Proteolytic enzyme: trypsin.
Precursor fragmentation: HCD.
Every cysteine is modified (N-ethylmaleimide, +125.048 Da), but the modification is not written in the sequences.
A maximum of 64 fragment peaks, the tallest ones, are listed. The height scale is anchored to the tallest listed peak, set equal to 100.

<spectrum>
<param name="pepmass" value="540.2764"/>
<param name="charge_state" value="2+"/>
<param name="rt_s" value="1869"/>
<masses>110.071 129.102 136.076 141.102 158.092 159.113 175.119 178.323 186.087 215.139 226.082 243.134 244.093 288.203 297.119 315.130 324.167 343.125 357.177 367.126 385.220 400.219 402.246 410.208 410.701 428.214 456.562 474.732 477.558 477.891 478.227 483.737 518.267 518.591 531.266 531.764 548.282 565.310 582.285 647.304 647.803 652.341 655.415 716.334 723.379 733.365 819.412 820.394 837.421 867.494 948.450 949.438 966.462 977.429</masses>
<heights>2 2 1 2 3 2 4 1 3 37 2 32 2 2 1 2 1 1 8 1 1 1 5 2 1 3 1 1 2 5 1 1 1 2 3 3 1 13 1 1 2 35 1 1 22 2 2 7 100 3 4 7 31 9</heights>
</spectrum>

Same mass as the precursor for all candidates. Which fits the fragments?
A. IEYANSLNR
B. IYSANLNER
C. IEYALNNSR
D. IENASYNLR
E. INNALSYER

Pick D, IENASYNLR.

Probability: 0.99
Interpreted peaks: y7 837.421; a2 215.139; y5 652.341; b2 243.134; y8 966.462; y6 723.379; y4 565.310; b3 357.177; y8-NH3 949.438; y7-NH3 820.394; y3 402.246; y8-H2O 948.450; y1 175.119; y1-NH3 158.092; p-NH3++ 531.764; int NA 186.087; b4 428.214; int EN-H2O 226.082; int EN 244.093; y2 288.203; y7-H2O 819.412; int ENA 315.130; y3-NH3 385.220; a4 400.219; int ENA-H2O 297.119; imm Y 136.076; int SYNL 478.227; y7-NH3++ 410.701; y8-H2O++ 474.732; y8++ 483.737; y4-NH3 548.282